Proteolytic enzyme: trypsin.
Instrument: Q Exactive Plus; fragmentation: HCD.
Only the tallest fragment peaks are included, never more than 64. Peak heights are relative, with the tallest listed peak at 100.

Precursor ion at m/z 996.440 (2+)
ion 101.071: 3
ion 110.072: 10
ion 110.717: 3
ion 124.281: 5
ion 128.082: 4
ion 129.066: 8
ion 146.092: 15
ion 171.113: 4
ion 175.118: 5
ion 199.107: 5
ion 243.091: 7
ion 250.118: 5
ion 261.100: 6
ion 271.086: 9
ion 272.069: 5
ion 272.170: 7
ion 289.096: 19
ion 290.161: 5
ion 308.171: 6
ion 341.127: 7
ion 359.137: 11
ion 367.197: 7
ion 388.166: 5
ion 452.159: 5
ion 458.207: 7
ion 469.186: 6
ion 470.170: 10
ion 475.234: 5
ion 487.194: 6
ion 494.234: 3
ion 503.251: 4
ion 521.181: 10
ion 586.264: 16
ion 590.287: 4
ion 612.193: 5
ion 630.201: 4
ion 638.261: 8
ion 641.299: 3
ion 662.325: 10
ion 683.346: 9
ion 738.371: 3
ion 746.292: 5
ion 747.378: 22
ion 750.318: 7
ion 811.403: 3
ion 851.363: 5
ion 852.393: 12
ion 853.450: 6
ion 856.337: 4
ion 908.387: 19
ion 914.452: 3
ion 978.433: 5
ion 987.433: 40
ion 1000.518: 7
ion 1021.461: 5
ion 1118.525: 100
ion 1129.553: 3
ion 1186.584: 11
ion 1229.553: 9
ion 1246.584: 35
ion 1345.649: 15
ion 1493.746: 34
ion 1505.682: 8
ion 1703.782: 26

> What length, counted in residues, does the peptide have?
Residue count: 18.

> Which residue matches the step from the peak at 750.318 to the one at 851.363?
Delta = 101.045; match: threonine (T) (residue mass 101.048).

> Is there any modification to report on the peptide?
Yes, carbamidomethylation on C2, carbamidomethylation on C5 and carbamidomethylation on C12.

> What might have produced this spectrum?
QC(cam)PTC(cam)VQPLGTC(cam)SSGSPR
Estimated confidence: 99%

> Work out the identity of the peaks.
101.07 a1; 171.11 internal-LG; 175.12 y1; 199.11 internal-PT; 261.10 a2; 271.09 b2-H2O; 272.07 b2-NH3; 272.17 y2; 289.10 b2; 341.13 internal-C(cam)PT-H2O; 359.14 internal-C(cam)PT; 388.17 internal-C(cam)VQ; 458.21 internal-PTC(cam)V; 469.19 b4-H2O; 470.17 b4-NH3; 487.19 b4; 503.25 y5; 586.26 internal-PTC(cam)VQ; 590.29 y6; 630.20 b5-NH3; 746.29 b6; 750.32 y7; 851.36 y8; 852.39 y16^2; 856.34 b7-H2O; 908.39 y9; 987.43 precursor-H2O^2; 1021.46 y10; 1118.53 y11; 1229.55 y12-NH3; 1246.58 y12; 1345.65 y13; 1505.68 y14; 1703.78 y16

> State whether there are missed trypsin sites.
No, none.

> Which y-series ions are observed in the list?
y1, y2, y5, y6, y7, y8, y9, y10, y11, y12, y13, y14 and y16.

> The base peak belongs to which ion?
The identity of the m/z 1118.525 peak is y11: the last 11 residues (PLGTCSSGSPR), charge 1+.